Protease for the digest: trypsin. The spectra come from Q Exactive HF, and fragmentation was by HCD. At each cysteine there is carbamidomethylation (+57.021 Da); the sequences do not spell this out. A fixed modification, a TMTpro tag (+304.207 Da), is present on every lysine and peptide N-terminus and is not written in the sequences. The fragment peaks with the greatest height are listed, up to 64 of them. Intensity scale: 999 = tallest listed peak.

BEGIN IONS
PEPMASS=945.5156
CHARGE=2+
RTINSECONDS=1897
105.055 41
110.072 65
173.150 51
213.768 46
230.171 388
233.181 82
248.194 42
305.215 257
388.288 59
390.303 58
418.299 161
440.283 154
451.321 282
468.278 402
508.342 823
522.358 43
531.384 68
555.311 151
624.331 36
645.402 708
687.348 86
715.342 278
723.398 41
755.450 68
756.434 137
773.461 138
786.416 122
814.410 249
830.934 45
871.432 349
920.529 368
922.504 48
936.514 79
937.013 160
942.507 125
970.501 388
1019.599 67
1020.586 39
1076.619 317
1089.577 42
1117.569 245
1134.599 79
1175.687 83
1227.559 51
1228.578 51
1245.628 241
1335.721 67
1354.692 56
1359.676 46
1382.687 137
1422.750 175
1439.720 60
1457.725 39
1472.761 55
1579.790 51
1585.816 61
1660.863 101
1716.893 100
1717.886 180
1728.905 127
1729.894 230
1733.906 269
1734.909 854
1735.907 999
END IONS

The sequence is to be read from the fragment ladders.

Converting the precursor at m/z 945.5156 (2+) to neutral mass gives 1889.017 Da.

y series, C-terminal end first, starting from the mass of water plus a proton (19.018):
y1 451.321: +432.303 = K(+304.21)
y2 508.342: +57.021 = G
y3 645.402: +137.060 = H
y4 773.461: +128.059 = Q
y5 920.529: +147.068 = F
y6 1019.599: +99.070 = V
y7 1076.619: +57.020 = G
y8 1175.687: +99.068 = V
y9 1335.721: +160.034 = C(+57.02)
y10 1422.750: +87.029 = S
Spacing between the final y ion and MH+: 467.27 = Y with the terminal +304.21

b ladder (N-terminus first), start = proton (1.007):
b1 468.278: +467.271 = Y with the terminal +304.21
b2 555.311: +87.033 = S
b3 715.342: +160.031 = C(+57.02)
b4 814.410: +99.068 = V
b5 871.432: +57.022 = G
b6 970.501: +99.069 = V
b7 1117.569: +147.068 = F
b8 1245.628: +128.059 = Q
b9 1382.687: +137.059 = H
b10 1439.720: +57.033 = G
Final b -> MH+ less water: 432.29 = K(+304.21)

The matched peptide is YSCVGVFQHGK, calculated mass 1889.011 Da.

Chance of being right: 0.99
Labelled peaks:
y1 451.321
y2 508.342
y3 645.402
y4 773.461
y5 920.529
y6 1019.599
y7 1076.619
y8 1175.687
y9 1335.721
y10 1422.750
b1 468.278
b2 555.311
b3 715.342
b4 814.410
b5 871.432
b6 970.501
b7 1117.569
b8 1245.628
b9 1382.687
b10 1439.720
y4-H2O 755.450
y4-NH3 756.434
a1 440.283
a3 687.348
a4 786.416
a6 942.507
a7 1089.577
a9 1354.692
p-H2O²⁺ 936.514
H immonium 110.072
tag ion 305.215
p-H2O²⁺ iso1 937.013